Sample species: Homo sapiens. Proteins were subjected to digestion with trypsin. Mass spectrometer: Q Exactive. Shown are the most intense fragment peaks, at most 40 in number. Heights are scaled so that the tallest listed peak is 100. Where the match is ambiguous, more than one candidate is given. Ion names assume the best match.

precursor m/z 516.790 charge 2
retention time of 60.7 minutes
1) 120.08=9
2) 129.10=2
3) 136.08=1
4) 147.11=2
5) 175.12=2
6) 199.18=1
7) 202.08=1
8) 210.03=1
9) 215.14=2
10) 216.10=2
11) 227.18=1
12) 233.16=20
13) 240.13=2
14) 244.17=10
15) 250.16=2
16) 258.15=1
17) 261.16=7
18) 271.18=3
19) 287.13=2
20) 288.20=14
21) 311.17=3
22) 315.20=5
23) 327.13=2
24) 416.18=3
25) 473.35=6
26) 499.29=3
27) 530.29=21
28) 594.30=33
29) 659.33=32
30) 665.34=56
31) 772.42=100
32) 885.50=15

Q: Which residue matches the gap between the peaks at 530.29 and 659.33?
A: The gap comes to 129.04. The residue that fits is glutamate (E), residue mass 129.04.

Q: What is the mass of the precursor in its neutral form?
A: It is 1031.565 Da, since (m/z − 1.00728) × 2 gives that value.

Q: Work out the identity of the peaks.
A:
mz,ion
147.11,y(1)+
244.17,y(2)+
315.20,y(3)+
530.29,y(5)+
659.33,y(6)+
772.42,y(7)+
885.50,y(8)+
261.16,b(2)+
129.10,y(1)-H2O+
233.16,a(2)+
199.18,int(LL-CO)
216.10,int(SQ)
227.18,int(LL)
287.13,int(SQA)
416.18,int(ESQA)
120.08,imm. F

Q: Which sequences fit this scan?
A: FLLESQAPK (0.99)

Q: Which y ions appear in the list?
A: y1, y2, y3, y5, y6, y7 and y8.

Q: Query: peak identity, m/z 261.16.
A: m/z 261.16: b(2)+, the first 2 residues (FL), charge 1+.

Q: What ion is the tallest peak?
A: Ion y(7)+ is the peak at m/z 772.42: the last 7 residues (LESQAPK), charge 1+.